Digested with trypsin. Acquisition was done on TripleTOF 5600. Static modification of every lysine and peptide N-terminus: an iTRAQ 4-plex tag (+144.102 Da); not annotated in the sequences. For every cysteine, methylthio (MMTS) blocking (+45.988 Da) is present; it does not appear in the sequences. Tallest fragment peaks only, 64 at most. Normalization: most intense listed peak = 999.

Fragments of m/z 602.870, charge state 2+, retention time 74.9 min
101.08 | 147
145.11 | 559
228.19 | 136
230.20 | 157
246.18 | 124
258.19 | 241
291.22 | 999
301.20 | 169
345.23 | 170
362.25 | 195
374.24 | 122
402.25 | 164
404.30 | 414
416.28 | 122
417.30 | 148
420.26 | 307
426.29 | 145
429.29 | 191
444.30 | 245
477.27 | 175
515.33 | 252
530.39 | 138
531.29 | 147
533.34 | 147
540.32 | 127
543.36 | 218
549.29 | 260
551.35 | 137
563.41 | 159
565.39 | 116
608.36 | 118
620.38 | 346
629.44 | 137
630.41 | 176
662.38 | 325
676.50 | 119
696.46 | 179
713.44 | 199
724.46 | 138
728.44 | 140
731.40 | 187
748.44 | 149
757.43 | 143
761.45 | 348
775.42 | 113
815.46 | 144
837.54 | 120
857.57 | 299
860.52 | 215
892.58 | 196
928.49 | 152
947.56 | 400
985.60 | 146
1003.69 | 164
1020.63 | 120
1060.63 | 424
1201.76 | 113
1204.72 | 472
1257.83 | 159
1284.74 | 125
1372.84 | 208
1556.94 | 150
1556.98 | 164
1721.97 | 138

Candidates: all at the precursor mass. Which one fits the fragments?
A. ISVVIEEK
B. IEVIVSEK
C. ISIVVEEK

A, ISVVIEEK. Number of matched b and y ions: 11 for A, 4 for B and 7 for C.

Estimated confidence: 0.99
Assignments: 145.11 (tag ion) | 230.20 (a1+) | 258.19 (b1+) | 291.22 (y1+) | 345.23 (b2+) | 402.25 (y2-H2O+) | 420.26 (y2+) | 426.29 (b3-H2O+) | 444.30 (b3+) | 531.29 (y3-H2O+) | 543.36 (b4+) | 549.29 (y3+) | 662.38 (y4+) | 761.45 (y5+) | 860.52 (y6+) | 947.56 (y7+)